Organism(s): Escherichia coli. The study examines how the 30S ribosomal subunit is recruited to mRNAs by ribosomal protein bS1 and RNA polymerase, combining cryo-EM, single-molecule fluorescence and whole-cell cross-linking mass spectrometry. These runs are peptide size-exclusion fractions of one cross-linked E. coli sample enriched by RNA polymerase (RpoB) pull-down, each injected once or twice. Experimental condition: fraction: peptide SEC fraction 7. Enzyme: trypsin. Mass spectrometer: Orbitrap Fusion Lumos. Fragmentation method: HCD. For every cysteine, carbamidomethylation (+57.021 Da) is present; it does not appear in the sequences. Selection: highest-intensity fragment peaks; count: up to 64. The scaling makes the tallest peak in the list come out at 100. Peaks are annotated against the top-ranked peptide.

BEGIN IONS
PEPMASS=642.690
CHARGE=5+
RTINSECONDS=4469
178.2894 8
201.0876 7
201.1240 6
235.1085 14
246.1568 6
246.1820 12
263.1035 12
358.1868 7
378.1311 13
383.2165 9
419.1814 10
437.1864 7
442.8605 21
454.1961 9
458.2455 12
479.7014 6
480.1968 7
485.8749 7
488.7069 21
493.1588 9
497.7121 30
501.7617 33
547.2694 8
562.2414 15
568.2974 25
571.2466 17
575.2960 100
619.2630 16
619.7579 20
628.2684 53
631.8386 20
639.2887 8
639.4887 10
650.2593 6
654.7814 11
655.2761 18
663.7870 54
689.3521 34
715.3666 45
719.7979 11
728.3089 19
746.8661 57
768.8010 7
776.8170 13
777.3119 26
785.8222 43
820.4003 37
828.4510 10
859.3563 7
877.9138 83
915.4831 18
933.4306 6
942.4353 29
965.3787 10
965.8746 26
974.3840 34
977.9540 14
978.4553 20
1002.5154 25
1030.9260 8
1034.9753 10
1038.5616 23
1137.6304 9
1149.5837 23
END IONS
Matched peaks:
- AE internal, 201.0876
- SI internal, 201.1240
- SF internal, 235.1085
- y2, 246.1568
- DF internal, 263.1035
- y6^2, 358.1868
- DFD internal, 378.1311
- y3, 383.2165
- b11^3, 419.1814
- b12^3, 442.8605
- b8^2, 454.1961
- y8^2, 458.2455
- b13^3, 485.8749
- b9-H2O^2, 488.7069
- DFDD internal, 493.1588
- b9^2, 497.7121
- y9^2, 501.7617
- y14^3, 547.2694
- b10-H2O^2, 562.2414
- y5, 568.2974
- b10^2, 571.2466
- y10^2, 575.2960
- b11-H2O^2, 619.2630
- b11-NH3^2, 619.7579
- b11^2, 628.2684
- y11^2, 631.8386
- prec-NH3^5, 639.2887
- prec-NH3^5 M+1, 639.4887
- b12-H2O^2, 654.7814
- b12-NH3^2, 655.2761
- b12^2, 663.7870
- y12^2, 689.3521
- y6, 715.3666
- b13-NH3^2, 719.7979
- b13^2, 728.3089
- y13^2, 746.8661
- b14-H2O^2, 776.8170
- b14-NH3^2, 777.3119
- b14^2, 785.8222
- y14^2, 820.4003
- y7, 828.4510
- b15^2, 859.3563
- y15^2, 877.9138
- y8, 915.4831
- y16-H2O^2, 933.4306
- y16^2, 942.4353
- b17-H2O^2, 965.3787
- b17-NH3^2, 965.8746
- b17^2, 974.3840
- y17^2, 977.9540
- y17^2 M+1, 978.4553
- y9, 1002.5154
- b18^2, 1030.9260
- y18^2, 1034.9753
- y10, 1149.5837
Potential peptides:
- QFHHGDGQSFNAEDFDDIFSSIFGQHAR (prob. 98%)
PTMs: none
Chemical formula: C142H193N41O46
Monoisotopic mass: 3208.4023 Da
Explained intensity: 93%
Species: Escherichia coli